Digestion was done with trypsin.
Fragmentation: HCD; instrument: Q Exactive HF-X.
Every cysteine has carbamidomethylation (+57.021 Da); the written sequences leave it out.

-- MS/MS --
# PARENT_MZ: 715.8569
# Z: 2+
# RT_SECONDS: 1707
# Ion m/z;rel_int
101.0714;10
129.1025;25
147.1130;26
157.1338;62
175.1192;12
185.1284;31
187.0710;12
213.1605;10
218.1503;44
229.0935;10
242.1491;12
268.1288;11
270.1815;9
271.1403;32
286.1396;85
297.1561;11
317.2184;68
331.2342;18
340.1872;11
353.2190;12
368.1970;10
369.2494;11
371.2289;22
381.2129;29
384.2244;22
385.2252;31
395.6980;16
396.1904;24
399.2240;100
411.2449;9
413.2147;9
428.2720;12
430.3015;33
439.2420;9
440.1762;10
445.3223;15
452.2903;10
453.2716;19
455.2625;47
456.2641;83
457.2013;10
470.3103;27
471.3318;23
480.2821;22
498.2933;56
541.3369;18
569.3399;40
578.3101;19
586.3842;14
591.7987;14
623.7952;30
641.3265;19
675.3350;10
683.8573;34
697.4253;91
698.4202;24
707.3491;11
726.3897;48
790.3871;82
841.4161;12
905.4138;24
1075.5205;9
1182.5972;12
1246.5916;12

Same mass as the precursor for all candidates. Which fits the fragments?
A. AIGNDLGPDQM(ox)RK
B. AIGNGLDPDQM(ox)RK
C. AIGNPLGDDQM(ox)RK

Best fit: B

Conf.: confident
Identified fragments:
* 147.1130 = y1
* 578.3101 = y4
* 790.3871 = y6
* 395.6980 = y6++
* 905.4138 = y7
* 1075.5205 = y9
* 1246.5916 = y11
* 623.7952 = y11++
* 185.1284 = b2
* 242.1491 = b3
* 413.2147 = b5
* 641.3265 = b7
* 129.1025 = y1-H2O
* 726.3897 = y6-CH4SO
* 841.4161 = y7-CH4SO
* 591.7987 = y11-CH4SO++
* 396.1904 = b5-NH3
* 157.1338 = a2
* 683.8573 = precursor-CH4SO++
* 707.3491 = precursor-NH3++
* 229.0935 = int GNG
* 286.1396 = int GLD
* 101.0714 = immonium Q